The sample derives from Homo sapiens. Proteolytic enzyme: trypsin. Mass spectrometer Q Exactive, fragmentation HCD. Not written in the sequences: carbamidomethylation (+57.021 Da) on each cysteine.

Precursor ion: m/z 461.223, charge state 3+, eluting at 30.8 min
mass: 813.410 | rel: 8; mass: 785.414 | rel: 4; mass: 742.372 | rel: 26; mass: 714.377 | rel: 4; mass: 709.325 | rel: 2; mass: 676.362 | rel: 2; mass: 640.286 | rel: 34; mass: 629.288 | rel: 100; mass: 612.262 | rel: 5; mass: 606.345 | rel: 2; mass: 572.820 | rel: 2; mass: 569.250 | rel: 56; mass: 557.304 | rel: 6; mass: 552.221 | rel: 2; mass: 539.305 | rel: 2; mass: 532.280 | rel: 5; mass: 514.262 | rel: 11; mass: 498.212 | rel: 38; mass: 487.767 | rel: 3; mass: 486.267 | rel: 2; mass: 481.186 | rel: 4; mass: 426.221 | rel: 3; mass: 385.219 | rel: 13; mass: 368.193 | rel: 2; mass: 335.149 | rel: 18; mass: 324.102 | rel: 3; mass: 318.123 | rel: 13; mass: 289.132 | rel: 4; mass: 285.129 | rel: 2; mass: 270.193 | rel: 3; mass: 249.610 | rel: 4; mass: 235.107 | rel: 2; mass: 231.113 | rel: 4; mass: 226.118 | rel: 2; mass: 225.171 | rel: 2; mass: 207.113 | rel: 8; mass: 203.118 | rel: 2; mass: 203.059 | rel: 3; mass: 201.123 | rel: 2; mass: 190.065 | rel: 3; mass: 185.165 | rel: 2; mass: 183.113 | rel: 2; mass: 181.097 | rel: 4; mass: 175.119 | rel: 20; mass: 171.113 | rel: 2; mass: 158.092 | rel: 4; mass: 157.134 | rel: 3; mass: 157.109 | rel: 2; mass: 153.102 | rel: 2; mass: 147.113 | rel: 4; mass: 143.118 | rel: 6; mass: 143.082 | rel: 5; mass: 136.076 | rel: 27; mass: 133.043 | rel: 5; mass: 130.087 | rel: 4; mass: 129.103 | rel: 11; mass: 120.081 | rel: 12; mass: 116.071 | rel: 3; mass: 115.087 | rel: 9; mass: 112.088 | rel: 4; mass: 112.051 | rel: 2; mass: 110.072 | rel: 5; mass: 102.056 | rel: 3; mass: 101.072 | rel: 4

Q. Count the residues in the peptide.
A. It has 11 residues.

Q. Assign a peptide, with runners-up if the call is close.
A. RLDEDLAAYCR
Match confidence: 0.99

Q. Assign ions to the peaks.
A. 629.288: b5; 569.250: y4; 498.212: y3; 640.286: y5; 136.076: Imm-Y; 742.372: b6; 175.119: y1; 335.149: y2; 318.123: y2-NH3; 385.219: b3; 514.262: b4; 115.087: AA-CO internal; 813.410: b7; 207.113: AY-CO internal; 133.043: Imm-C(cam); 612.262: b5-NH3; 143.082: AA internal; 785.414: a7; 158.092: y1-NH3; 481.186: y3-NH3; 112.088: Imm-R-NH3; 249.610: y3(2+); 714.377: a6; 324.102: YC internal; 270.193: b2; 102.056: Imm-E; 235.107: AY internal; 486.267: a4; 285.129: y4(2+); 157.109: y1-H2O; 368.193: b3-NH3; 552.221: y4-NH3

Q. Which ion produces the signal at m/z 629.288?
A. m/z 629.288 is labelled b5, which refers to the first 5 residues (RLDED), charge 1+.

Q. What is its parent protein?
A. 2',3'-cyclic-nucleotide 3'-phosphodiesterase (CNP, P09543), residues 102 to 112.

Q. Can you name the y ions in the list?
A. y1, y2, y3, y4 and y5.

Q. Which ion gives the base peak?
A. Peak at m/z 629.288, assigned b5: the first 5 residues (RLDED), charge 1+.